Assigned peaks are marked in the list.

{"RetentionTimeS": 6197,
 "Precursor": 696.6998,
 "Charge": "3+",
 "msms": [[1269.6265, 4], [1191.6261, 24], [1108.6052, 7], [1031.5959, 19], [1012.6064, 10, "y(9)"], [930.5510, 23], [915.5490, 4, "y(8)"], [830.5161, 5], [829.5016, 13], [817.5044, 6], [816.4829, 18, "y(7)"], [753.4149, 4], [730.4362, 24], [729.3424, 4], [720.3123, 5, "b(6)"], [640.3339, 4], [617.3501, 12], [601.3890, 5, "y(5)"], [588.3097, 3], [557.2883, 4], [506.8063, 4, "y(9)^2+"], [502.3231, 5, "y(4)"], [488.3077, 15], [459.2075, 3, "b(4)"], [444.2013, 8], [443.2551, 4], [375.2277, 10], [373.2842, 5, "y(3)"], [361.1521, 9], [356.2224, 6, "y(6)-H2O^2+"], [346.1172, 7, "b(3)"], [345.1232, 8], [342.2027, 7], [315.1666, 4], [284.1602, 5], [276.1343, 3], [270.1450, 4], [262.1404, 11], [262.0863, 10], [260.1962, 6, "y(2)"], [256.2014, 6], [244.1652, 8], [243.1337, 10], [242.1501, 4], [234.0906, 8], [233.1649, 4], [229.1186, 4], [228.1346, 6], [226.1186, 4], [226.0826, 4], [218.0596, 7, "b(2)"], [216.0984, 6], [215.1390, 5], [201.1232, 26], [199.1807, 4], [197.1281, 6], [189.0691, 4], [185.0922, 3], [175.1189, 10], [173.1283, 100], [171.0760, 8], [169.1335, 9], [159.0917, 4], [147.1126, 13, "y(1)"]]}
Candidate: GC(cam)QLNFIENPVSQVEILK
Assignment confidence: secure
Formula: C92H150N24O29S | Precursor mass error: +2.6 ppm | Share of listed intensity explained: 16% | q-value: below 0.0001 | Observed mass: 2087.078 Da | Order taken from the database: G1-C2, N5-F6, I7-N9, S12-Q13

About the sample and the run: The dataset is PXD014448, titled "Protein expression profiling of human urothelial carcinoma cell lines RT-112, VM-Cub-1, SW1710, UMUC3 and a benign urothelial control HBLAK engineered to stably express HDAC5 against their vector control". The sample material stems from Homo sapiens. Experimental condition: strain: VM-CUB-1; material: cultured cells; genotype: empty vector control; health: urothelial carcinoma; medium: DMEM GlutaMAX with 10% fetal calf serum. Digestion of the proteins employed trypsin. The mass spectrometer used was Q Exactive, with HCD as the fragmentation method.